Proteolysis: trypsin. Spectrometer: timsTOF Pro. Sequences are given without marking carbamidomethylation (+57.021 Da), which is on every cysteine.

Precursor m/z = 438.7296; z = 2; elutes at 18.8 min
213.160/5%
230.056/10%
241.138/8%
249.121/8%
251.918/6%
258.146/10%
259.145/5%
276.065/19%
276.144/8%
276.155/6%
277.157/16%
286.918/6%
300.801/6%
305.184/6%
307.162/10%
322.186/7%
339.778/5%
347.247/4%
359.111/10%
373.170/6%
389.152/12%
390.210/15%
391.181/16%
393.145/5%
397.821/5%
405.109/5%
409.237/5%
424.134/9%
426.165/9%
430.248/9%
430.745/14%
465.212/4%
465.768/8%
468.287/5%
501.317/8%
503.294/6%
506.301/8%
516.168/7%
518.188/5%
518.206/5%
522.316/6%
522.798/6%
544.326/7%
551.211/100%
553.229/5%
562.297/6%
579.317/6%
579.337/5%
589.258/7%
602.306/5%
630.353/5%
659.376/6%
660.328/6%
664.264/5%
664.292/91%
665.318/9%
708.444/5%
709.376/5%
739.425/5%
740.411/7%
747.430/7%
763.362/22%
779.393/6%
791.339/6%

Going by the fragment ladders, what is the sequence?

Precursor at m/z 438.7296 and 2+, hence neutral mass 875.445 Da.

y series, read from the C-terminus, beginning at water plus a proton (19.018):
y2 276.155: +257.137 = a gap that may be E + K, or R + T (this step gives no order)
y3 391.181: +115.026 = D
y4 551.211: +160.030 = C(+57.02)
y5 664.292: +113.081 = L/I
y6 763.362: +99.070 = V
Last y ion to whole peptide (MH+): 113.09 = L/I

What the steps support is LVLCD[257.137 Da]; they leave the rest open. I and L are not distinguished.

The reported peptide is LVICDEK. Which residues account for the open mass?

The gap of 257.137 is EK, calculated 257.138.
Calculated mass 875.442 Da; observed 875.445 Da.

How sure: firm, 99%
Fragment assignments:
- 213.160: b2
- 258.146: y2-H2O
- 276.155: y2
- 373.170: y3-H2O
- 391.181: y3
- 405.109: int. CDE
- 518.188: int. ICDE
- 551.211: y4
- 664.292: y5
- 763.362: y6